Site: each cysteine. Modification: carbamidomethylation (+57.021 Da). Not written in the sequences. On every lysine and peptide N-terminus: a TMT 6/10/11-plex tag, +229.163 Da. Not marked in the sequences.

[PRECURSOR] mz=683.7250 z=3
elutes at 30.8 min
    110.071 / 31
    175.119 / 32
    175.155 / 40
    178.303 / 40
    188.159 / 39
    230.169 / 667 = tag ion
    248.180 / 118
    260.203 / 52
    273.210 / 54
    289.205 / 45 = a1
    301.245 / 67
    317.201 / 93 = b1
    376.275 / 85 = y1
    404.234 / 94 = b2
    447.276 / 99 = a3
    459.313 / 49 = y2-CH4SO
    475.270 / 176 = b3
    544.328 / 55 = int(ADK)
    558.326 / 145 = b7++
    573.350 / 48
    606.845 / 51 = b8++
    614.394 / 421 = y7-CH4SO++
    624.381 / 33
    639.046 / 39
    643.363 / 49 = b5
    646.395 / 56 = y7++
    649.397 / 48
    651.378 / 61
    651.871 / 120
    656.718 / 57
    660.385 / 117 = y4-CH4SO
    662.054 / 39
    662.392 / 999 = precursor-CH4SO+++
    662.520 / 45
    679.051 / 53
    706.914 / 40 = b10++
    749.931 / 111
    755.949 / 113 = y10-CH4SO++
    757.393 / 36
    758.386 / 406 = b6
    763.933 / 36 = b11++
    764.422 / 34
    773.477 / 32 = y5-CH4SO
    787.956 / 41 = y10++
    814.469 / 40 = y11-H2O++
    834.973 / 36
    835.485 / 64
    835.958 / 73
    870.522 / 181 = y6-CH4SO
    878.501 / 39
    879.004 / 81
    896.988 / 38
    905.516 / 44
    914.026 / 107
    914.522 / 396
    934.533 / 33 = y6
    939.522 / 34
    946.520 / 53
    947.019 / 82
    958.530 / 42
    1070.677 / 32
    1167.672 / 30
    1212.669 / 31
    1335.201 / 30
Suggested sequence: SSAPADKPLSNM[Oxidation]K (confidence 0.99)
PTMs: oxidation on M12
Elemental formula: C80[13C]12H156N19[15N]3O27S
Theoretical neutral mass: 2048.1545 Da
Error: -0.6 ppm
Bonds covered: 10 of 12
Source protein: Poly [ADP-ribose] polymerase 1 (Parp1, P11103)
Precursor neutral mass: 2048.153 Da
Residues whose order the peaks leave open: P4-A5, L9-S10

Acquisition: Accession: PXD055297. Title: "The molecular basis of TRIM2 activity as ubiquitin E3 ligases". Organisms in this study: Homo sapiens and Mus musculus. The protease used was trypsin. The peptide ions were fragmented by HCD.